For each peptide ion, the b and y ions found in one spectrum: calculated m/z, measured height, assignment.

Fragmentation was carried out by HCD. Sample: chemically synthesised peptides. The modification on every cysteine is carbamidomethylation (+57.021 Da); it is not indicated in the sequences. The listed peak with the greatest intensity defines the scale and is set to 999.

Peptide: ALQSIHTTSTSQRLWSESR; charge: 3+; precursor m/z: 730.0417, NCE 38
175.119 340 y1
185.128 190 b2
262.151 659 y2
313.187 130 b3
400.219 140 b4
478.226 60 y4
664.305 120 y5
668.834 130 y11++
719.358 220 y12++
769.882 799 y13++
777.389 170 y6
838.411 999 y14++
894.953 220 y15++
938.469 470 y16++
1002.498 190 y17++
1061.549 70 y8
1148.581 80 y9

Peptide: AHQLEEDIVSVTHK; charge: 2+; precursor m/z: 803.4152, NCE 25
147.113 240 y1
209.103 999 b2
284.172 160 y2
337.162 599 b3
385.219 180 y3
450.246 230 b4
571.320 210 y5
579.289 190 b5
670.388 150 y6
699.367 140 y12++
708.331 120 b6
730.362 160 b13++
767.897 330 y13++
783.472 160 y7
823.358 130 b7
898.499 140 y8
936.442 170 b8
1027.542 180 y9
1035.510 100 b9
1156.584 290 y10
1269.668 450 y11
1322.659 60 b12
1397.727 529 y12
1459.718 80 b13

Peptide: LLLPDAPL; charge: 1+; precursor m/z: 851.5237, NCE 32
227.175 400 b2
229.155 999 y2
300.192 280 y3
340.259 100 b3
415.219 10 y4
437.312 10 b4
512.271 819 y5
552.339 10 b5
623.376 140 b6
625.356 200 y6

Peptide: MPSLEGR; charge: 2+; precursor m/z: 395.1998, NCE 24
229.101 50 b2
232.140 60 y2
316.133 20 b3
329.680 999 y6++
361.183 80 y3
474.267 90 y4
561.299 410 y5
658.352 649 y6

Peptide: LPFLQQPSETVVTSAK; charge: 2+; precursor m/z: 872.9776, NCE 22
147.113 40 y1
211.144 70 b2
305.182 90 y3
358.213 220 b3
406.230 140 y4
471.297 210 b4
505.298 80 y5
599.355 400 b5
604.366 20 y6
637.833 30 y12++
694.375 40 y13++
705.414 50 y7
727.414 759 b6
767.909 190 y14++
816.436 500 y15++
824.466 20 b7
834.457 20 y8
921.489 30 y9
1018.542 999 y10
1040.541 30 b9
1141.589 20 b10
1146.600 350 y11
1240.657 40 b11
1274.659 260 y12
1339.726 70 b12
1387.743 100 y13
1440.773 20 b13
1534.811 70 y14
1598.842 20 b15

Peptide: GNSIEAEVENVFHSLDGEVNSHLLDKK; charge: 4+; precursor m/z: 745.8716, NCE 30
147.113 333 y1
172.072 469 b2
259.104 696 b3
275.208 651 y2
390.235 76 y3
503.319 106 y4
527.306 61 y9++
620.338 363 y11++
684.688 91 y18+++
727.703 363 y19+++
734.394 61 y13++
753.462 76 y6
760.725 348 y20+++
777.910 257 y14++
803.740 318 y21+++
827.419 893 y22+++
846.439 409 y15++
864.417 666 b24+++
870.433 999 y23+++
908.128 166 y24+++
919.973 409 y16++
937.138 76 y25+++
954.537 303 y8
969.508 212 y17++
1026.529 394 y18++
1053.605 166 y9
1091.050 545 y19++
1140.585 333 y20++
1205.106 182 y21++
1239.669 197 y11
1240.624 272 y22++
1305.146 166 y23++

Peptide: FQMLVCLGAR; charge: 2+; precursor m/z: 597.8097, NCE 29
175.119 50 y1
276.134 569 b2
303.178 80 y3
407.175 130 b3
416.262 30 y4
520.259 20 b4
524.276 20 y9++
576.292 280 y5
675.361 440 y6
788.445 410 y7
919.485 999 y8
1047.544 20 y9

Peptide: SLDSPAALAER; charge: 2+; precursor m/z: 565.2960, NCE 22
175.119 30 y1
201.123 689 b2
304.162 50 y2
316.150 370 b3
364.208 230 y7++
375.199 190 y3
403.182 440 b4
407.725 130 y8++
465.238 50 y9++
488.283 120 y4
500.235 30 b5
521.780 30 y10++
559.320 100 y5
571.272 30 b6
630.357 90 y6
642.309 40 b7
727.410 989 y7
755.393 50 b8
814.442 360 y8
826.430 10 b9
929.469 999 y9

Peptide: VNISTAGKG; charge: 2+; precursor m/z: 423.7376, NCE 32
204.134 220 y2
214.119 999 b2
261.156 380 y3
327.203 50 b3
332.193 280 y4
433.241 360 y5
520.273 749 y6
633.357 430 y7
747.400 320 y8

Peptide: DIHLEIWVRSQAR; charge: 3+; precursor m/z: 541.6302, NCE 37
175.119 130 y1
366.177 180 b3
374.215 20 y3
451.751 40 y7++
461.247 90 y4
479.261 10 b4
508.293 200 y8++
572.815 569 y9++
608.304 40 b5
629.357 999 y10++
689.367 60 b11++
697.886 370 y11++